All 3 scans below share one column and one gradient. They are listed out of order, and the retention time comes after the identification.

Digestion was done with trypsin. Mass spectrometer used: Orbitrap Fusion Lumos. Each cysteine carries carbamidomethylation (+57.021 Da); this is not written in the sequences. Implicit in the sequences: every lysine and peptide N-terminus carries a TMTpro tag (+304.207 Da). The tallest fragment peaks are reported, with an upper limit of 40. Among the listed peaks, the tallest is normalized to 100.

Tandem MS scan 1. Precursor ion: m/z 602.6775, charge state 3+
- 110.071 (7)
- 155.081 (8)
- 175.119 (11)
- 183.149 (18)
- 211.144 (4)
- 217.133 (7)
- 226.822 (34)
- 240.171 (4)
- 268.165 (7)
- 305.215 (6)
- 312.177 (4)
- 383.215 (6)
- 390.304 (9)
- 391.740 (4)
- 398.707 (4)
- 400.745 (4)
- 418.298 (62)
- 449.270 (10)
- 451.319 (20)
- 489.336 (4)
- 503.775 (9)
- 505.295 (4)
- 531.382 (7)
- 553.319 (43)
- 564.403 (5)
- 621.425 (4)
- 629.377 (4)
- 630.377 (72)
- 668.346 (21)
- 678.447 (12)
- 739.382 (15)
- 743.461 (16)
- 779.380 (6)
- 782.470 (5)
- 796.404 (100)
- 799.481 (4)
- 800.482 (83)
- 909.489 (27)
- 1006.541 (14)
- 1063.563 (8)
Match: LPDLGPIGAN(deam)GLAHR
Probability correct: 99%
Fragment annotation:
  110.071 imm H
  155.081 int GP
  175.119 y1
  183.149 int PI-CO
  211.144 int PI
  268.165 int LGP
  305.215 intact tag
  312.177 y2
  383.215 y3
  390.304 a1
  398.707 y8++
  418.298 b1
  503.775 y10++
  553.319 y5
  630.377 b3
  668.346 y6
  739.382 y7
  743.461 b4
  779.380 y8-NH3
  782.470 b5-H2O
  796.404 y8
  800.482 b5
  909.489 y9
  1006.541 y10
  1063.563 y11
RT: 74.6 min

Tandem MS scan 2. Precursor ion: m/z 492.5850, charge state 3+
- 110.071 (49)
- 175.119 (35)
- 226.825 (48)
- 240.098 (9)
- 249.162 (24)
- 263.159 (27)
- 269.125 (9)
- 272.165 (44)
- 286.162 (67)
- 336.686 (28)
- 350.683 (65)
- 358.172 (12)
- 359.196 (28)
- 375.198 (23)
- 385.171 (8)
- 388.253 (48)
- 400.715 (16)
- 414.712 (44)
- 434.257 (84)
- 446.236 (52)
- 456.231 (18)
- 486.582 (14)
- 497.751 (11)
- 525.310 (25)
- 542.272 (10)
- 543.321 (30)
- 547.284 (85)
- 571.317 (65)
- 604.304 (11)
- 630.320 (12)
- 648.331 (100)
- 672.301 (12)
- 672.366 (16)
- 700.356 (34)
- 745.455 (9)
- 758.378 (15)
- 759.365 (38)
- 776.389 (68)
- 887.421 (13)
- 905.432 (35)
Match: T(fo)HEQTTAAER
Probability correct: 90%
Fragment annotation:
  110.071 imm H
  175.119 y1
  286.162 b2++
  350.683 b3++
  358.172 y3-NH3
  375.198 y3
  414.712 b4++
  434.257 b1
  446.236 y4
  456.231 b5-H2O++
  486.582 prec-H2O+++
  542.272 b7-H2O++
  543.321 a2
  547.284 y5
  571.317 b2
  630.320 y6-H2O
  648.331 y6
  672.366 a3
  700.356 b3
  758.378 y7-H2O
  759.365 y7-NH3
  776.389 y7
  887.421 y8-H2O
  905.432 y8
RT: 21.4 min

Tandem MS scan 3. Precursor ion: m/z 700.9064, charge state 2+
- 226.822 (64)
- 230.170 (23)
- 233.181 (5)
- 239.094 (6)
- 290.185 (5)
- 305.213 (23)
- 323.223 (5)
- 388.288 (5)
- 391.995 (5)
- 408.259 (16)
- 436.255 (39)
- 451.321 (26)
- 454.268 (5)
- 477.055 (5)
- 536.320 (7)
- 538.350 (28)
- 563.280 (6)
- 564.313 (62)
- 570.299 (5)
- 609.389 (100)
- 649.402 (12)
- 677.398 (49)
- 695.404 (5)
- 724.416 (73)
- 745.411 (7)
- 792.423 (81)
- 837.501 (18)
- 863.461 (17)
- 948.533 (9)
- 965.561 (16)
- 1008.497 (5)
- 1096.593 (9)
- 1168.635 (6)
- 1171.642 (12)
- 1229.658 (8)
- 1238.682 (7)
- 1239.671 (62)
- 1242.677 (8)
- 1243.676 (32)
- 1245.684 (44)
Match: MQIN(deam)ASK
Probability correct: 99%
Fragment annotation:
  305.213 intact tag
  408.259 a1
  436.255 b1
  451.321 y1
  536.320 a2
  538.350 y2
  564.313 b2
  609.389 y3
  649.402 a3
  677.398 b3
  724.416 y4
  792.423 b4
  837.501 y5
  863.461 b5
  948.533 y6-NH3
  965.561 y6
RT: 51.8 min